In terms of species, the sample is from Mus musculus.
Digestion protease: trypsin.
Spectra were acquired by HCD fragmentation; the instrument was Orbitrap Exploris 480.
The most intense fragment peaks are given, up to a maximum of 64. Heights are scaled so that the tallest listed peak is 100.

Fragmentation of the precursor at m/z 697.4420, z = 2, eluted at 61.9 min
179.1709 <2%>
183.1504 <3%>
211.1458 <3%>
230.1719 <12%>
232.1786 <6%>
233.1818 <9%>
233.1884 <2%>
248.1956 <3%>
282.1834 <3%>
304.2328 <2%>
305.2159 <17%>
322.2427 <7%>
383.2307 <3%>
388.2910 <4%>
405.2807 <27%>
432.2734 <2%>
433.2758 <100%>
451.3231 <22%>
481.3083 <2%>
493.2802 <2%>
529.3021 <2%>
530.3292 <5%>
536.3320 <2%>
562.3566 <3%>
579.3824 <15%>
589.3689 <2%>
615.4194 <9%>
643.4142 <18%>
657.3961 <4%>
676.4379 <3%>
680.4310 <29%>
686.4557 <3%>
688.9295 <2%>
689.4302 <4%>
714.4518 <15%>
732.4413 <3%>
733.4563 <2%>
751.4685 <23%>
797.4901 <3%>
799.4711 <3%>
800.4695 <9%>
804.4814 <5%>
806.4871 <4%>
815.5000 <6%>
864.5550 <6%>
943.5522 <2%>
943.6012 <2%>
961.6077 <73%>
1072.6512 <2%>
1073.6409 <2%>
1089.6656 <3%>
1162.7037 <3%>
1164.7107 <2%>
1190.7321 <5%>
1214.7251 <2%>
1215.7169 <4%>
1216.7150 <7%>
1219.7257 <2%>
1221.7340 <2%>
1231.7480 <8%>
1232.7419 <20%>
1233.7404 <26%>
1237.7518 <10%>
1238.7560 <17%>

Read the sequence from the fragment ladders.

The precursor at m/z 697.4420 with charge 2+ has a neutral mass of 1392.869 Da.

y series from the C-terminal end, starting value H2O + H+ (19.018):
y1 451.3231: +432.3053 = K(+304.21)
y2 579.3824: +128.0593 = Q
y3 680.4310: +101.0486 = T
y4 751.4685: +71.0375 = A
y5 864.5550: +113.0865 = L/I
y6 961.6077: +97.0527 = P
Last y -> MH+ (whole peptide): 432.27 = Q with the terminal +304.21

Take a proton (1.007) as the start and read the b series from the N-terminus:
b1 433.2758: +432.2685 = Q with the terminal +304.21
b2 530.3292: +97.0534 = P
b3 643.4142: +113.0850 = L/I
b4 714.4518: +71.0376 = A
b5 815.5000: +101.0482 = T
b6 943.5522: +128.0522 = Q
Gap from the last b ion to MH+ - H2O: 432.31 = K(+304.21)

We match the spectrum to [+304.2071]-QPLATQK[+304.2071], calculated mass 1392.859 Da. These steps cannot tell L from I.

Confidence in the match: 99%
Ions assigned: 451.3231 [y1] | 579.3824 [y2] | 680.4310 [y3] | 751.4685 [y4] | 864.5550 [y5] | 961.6077 [y6] | 481.3083 [y6++] | 433.2758 [b1] | 530.3292 [b2] | 643.4142 [b3] | 714.4518 [b4] | 815.5000 [b5] | 943.5522 [b6] | 562.3566 [y2-NH3] | 733.4563 [y4-H2O] | 943.6012 [y6-H2O] | 797.4901 [b5-H2O] | 405.2807 [a1] | 615.4194 [a3] | 686.4557 [a4] | 688.9295 [p-NH3++] | 183.1504 [internal PL-CO] | 211.1458 [internal PL] | 282.1834 [internal PLA] | 383.2307 [internal PLAT] | 305.2159 [whole tag] | 689.4302 [p-NH3++ isotope]